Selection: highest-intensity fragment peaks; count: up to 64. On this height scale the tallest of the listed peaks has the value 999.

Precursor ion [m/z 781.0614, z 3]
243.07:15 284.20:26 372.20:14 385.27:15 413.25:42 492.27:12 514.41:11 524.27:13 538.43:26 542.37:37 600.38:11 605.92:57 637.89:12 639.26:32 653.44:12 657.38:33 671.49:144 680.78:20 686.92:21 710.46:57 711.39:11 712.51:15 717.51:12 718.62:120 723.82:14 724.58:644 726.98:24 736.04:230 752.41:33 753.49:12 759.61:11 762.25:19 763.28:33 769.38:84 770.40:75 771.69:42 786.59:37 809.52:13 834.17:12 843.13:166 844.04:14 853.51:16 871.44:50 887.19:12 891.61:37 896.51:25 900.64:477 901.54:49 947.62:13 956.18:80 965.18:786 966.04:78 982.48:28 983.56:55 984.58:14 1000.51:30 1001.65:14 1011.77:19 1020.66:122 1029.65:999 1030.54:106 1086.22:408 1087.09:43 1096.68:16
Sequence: GLLEEDLTEMNLSSVGDIIHR (confidence 0.99)
PTMs: none
Chemical formula: C99H165N27O36S
Theoretical neutral mass: 2340.1631 Da
Bond coverage: 13 of 20
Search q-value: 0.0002
Protein: ATP-dependent 6-phosphofructokinase (pfkA, Q180P4)
Protein's organism: Clostridioides difficile
Observed mass: 2340.162 Da
Marked peaks:
243.07 15 none
284.20 26 b3+
372.20 14 none
385.27 15 none
413.25 42 b4+
492.27 12 none
514.41 11 none
524.27 13 none
538.43 26 y4+
542.37 37 b5+
600.38 11 none
605.92 57 y11++
637.89 12 none
639.26 32 b6-H2O+
653.44 12 none
657.38 33 b6+
671.49 144 y12++
680.78 20 none
686.92 21 none
710.46 57 y6+
711.39 11 y6+ 13C
712.51 15 none
717.51 12 none
718.62 120 y19-H2O+++
723.82 14 none
724.58 644 y19+++
726.98 24 y13-H2O++
736.04 230 y13++
752.41 33 b7-H2O+
753.49 12 b7-H2O+ 13C
759.61 11 none
762.25 19 none
763.28 33 none
769.38 84 none
770.40 75 b7+
771.69 42 none
786.59 37 y14++
809.52 13 none
834.17 12 none
843.13 166 y15++
844.04 14 none
853.51 16 none
871.44 50 b8+
887.19 12 none
891.61 37 y16-H2O++
896.51 25 y8+
900.64 477 y16++
901.54 49 none
947.62 13 none
956.18 80 y17-H2O++
965.18 786 y17++
966.04 78 none
982.48 28 b9-H2O+
983.56 55 y9+
984.58 14 y9+ 13C
1000.51 30 b9+
1001.65 14 b9+ 13C
1011.77 19 none
1020.66 122 y18-H2O++
1029.65 999 y18++
1030.54 106 none
1086.22 408 y19++
1087.09 43 none
1096.68 16 none

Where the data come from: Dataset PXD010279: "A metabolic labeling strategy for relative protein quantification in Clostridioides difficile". The biological source of the sample is Clostridioides difficile 630. Recorded for this sample: strain: 630Δerm; material: cells; extract: cytosolic protein fraction; medium: brain heart infusion (BHI) complex medium; time: late exponential phase; internal standard: 15N-labelled cells grown on 15N-CDCM. enzyme=trypsin. Fragmentation by CID; spectra measured on LTQ Orbitrap Velos. Fragments were measured at unit resolution, so match them within 0.5 m/z.